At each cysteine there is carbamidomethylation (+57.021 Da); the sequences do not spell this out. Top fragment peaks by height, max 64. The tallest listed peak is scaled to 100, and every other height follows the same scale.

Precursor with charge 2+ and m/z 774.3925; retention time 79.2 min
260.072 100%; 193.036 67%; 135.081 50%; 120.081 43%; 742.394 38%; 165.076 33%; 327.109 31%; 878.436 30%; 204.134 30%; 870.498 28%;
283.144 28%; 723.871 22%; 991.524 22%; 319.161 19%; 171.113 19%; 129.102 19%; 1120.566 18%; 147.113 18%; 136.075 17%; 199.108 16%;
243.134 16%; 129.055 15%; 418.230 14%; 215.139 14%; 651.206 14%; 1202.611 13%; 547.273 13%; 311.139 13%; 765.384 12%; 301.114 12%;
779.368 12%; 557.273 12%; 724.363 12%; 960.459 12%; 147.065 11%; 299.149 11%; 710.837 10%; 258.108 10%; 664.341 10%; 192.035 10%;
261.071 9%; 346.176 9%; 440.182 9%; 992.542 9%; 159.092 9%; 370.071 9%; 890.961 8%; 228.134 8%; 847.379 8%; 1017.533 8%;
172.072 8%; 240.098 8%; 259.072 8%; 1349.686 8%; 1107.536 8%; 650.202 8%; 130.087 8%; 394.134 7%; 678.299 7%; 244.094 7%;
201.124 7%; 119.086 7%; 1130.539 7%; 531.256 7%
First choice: TPFGQM(ox)PLLEVDGK (99%)
Elemental formula: C69H110N16O22S | Precursor mass error: +0.2 ppm | Bonds covered: 10 of 13 | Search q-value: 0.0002 | Observed mass: 1546.770 Da
Ion assignments:
260.072 100% <?>; 193.036 67% <?>; 135.081 50% <?>; 120.081 43% <immonium F>; 742.394 38% <precursor-CH4SO 2+>; 165.076 33% <?>; 327.109 31% <?>; 878.436 30% <?>; 204.134 30% <y2>; 870.498 28% <y8>;
283.144 28% <?>; 723.871 22% <y13 2+>; 991.524 22% <?>; 319.161 19% <y3>; 171.113 19% <a2>; 129.102 19% <y1-H2O>; 1120.566 18% <?>; 147.113 18% <y1>; 136.075 17% <?>; 199.108 16% <b2>;
243.134 16% <?>; 129.055 15% <?>; 418.230 14% <y4>; 215.139 14% <?>; 651.206 14% <?>; 1202.611 13% <y11>; 547.273 13% <y5>; 311.139 13% <?>; 765.384 12% <precursor-H2O 2+>; 301.114 12% <?>;
779.368 12% <?>; 557.273 12% <?>; 724.363 12% <?>; 960.459 12% <?>; 147.065 11% <?>; 299.149 11% <?>; 710.837 10% <?>; 258.108 10% <?>; 664.341 10% <?>; 192.035 10% <?>;
261.071 9% <?>; 346.176 9% <b3>; 440.182 9% <?>; 992.542 9% <?>; 159.092 9% <?>; 370.071 9% <?>; 890.961 8% <?>; 228.134 8% <?>; 847.379 8% <?>; 1017.533 8% <y9>;
172.072 8% <?>; 240.098 8% <?>; 259.072 8% <?>; 1349.686 8% <y12>; 1107.536 8% <?>; 650.202 8% <?>; 130.087 8% <y1-NH3>; 394.134 7% <?>; 678.299 7% <b6>; 244.094 7% <?>;
201.124 7% <?>; 119.086 7% <?>; 1130.539 7% <?>; 531.256 7% <b5>

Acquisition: The study's record names Caenorhabditis briggsae and Pristionchus pacificus. Recorded for this sample: material: whole animals (gravid adults); genotype: wild type; treatment: IgG control (rabbit IgG); time: adult; extract: immunoprecipitation. Digestion: trypsin. Instrument used: Q Exactive Plus. Fragmentation used: HCD.